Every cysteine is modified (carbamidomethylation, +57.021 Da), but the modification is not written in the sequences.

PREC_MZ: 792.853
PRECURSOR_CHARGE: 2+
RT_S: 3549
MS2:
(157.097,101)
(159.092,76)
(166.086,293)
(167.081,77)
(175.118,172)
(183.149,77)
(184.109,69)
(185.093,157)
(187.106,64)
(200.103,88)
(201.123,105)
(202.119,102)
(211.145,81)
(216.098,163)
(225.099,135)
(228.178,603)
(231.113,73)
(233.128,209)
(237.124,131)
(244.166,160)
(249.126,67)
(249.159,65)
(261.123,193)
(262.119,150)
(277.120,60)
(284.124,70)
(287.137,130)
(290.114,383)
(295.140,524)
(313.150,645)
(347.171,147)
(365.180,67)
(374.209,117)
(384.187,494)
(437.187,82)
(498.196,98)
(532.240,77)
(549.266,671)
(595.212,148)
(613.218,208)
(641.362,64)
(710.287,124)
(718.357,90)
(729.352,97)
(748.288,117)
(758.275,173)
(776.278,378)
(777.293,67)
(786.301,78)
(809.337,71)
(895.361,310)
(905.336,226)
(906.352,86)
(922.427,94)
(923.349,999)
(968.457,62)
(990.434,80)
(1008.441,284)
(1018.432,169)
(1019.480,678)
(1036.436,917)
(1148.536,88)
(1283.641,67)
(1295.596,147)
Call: HSASDDYFIPSQAF
Conf.: high
Other candidates: nothing close
Modified residues: none
Chemical formula: C72H97N17O24
Share of listed intensity explained: 57%
Bond coverage: 9 of 13
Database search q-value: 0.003
Protein match: SPARC-like protein 1 (SPARCL1, Q14515)
Residues: 355-368
Protein's organism: Homo sapiens
Marked peaks:
166.086  y1
225.099  b2
237.124  y2
287.137  SQA internal
295.140  PSQ-18 internal
313.150  PSQ internal
347.171  y3-18
365.180  y3
384.187  PSQA internal
498.196  b5
532.240  y5-17
549.266  y5
595.212  b6-18
613.218  b6
748.288  a7
758.275  b7-18
776.278  b7
895.361  a8
905.336  b8-18
923.349  b8
1008.441  a9
1018.432  b9-18
1036.436  b9

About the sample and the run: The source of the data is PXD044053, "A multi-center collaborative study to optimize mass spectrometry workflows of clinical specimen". organism=Homo sapiens. The peptides come from proteins digested with trypsin. The fragments were produced by HCD.